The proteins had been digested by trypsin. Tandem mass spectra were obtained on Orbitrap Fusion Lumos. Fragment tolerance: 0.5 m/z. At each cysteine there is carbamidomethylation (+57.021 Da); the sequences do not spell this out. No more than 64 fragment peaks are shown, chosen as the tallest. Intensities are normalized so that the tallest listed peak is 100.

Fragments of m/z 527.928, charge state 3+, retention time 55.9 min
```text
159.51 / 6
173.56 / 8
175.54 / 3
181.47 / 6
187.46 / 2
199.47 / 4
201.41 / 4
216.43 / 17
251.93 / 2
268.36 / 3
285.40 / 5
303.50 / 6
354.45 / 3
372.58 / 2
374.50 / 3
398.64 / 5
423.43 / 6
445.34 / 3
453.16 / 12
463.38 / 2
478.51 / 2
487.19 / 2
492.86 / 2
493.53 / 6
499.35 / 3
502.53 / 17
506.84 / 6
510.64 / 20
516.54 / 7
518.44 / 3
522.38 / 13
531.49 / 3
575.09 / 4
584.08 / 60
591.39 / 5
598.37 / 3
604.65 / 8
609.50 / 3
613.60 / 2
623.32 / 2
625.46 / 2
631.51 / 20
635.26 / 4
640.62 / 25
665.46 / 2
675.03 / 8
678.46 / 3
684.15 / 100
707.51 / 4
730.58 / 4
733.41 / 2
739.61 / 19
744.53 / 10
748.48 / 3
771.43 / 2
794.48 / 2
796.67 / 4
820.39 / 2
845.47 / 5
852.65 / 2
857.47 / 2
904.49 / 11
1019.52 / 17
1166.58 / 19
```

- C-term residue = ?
  Arginine, written R.

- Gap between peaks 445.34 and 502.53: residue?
  The spacing comes out at 57.19. That corresponds to glycine (G), residue mass 57.02.

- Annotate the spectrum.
  b2 (216.43) | y5 2+ (251.93) | y3 (374.50) | y4 (445.34) | y8 2+ (453.16) | y5 (502.53) | y9 2+ (510.64) | parent-H2O 3+ (522.38) | y10 2+ (584.08) | b11 2+ (604.65) | y6 (631.51) | y11 2+ or b12 2+ (640.62) | b6 (678.46) | y12 2+ (684.15) | y7 (744.53) | y8 (904.49) | y9 (1019.52) | y10 (1166.58)

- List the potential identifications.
  SQSIFDCLEGAAKR (99%)

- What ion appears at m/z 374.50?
  The ion at m/z 374.50 is y3, corresponding to the last 3 residues (AKR), charge 1+.

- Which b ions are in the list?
  b2, b6 and b11.

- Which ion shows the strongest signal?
  m/z 684.15 is due to y12 2+, that is, the last 12 residues (SIFDCLEGAAKR), charge 2+.

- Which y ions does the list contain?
  y3, y4, y5, y6, y7, y8, y9, y10 and y12.